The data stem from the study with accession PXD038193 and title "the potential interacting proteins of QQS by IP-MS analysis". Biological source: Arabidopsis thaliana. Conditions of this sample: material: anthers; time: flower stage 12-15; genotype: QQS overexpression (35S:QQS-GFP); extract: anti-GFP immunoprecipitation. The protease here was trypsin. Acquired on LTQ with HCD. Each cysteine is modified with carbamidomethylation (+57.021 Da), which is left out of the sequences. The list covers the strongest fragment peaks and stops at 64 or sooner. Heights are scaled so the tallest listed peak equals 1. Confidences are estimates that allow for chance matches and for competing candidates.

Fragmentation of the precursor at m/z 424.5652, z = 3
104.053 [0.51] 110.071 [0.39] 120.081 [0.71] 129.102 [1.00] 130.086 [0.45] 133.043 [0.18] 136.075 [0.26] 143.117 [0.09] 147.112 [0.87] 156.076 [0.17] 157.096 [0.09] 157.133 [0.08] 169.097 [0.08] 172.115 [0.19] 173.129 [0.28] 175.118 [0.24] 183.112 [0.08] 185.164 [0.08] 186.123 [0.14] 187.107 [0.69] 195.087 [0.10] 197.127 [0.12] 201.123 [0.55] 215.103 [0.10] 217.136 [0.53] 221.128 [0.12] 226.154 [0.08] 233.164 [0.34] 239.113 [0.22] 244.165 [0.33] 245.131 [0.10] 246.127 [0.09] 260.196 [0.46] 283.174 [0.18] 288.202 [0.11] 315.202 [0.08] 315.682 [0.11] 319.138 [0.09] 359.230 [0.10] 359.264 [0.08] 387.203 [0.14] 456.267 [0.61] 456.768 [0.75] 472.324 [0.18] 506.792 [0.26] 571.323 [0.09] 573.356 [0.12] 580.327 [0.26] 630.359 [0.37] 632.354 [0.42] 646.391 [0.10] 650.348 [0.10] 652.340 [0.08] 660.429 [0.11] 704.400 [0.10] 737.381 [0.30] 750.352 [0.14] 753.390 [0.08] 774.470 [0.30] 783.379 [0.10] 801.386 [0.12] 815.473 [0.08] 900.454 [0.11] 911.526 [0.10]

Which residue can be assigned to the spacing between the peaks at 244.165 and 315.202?
The separation is 71.037, consistent with alanine (A) at residue mass 71.037.

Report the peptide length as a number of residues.
12 residues.

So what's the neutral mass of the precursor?
The neutral mass is 1270.674 Da, from (m/z − 1.00728) × 3.

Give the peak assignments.
129.102 is y1-H2O, 147.112 is y1, 456.768 is y9++, 120.081 is imm F, 217.136 is a2, 104.053 is imm M, 130.086 is y1-NH3, 630.359 is y6, 244.165 is y2, 283.174 is PGK internal, 387.203 is PAFA internal, 315.682 is y6++, 245.131 is b2, 226.154 is y2-H2O, 815.473 is y8, 315.202 is y3

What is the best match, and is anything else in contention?
MLDPGKPAFAPK
Assignment confidence: high
Looks chimeric with: IFTHNSTIVIK [z=3] - 260.196 is y2, 359.264 is y3, 660.429 is y6, 774.470 is y7, 801.386 is b7, 911.526 is y8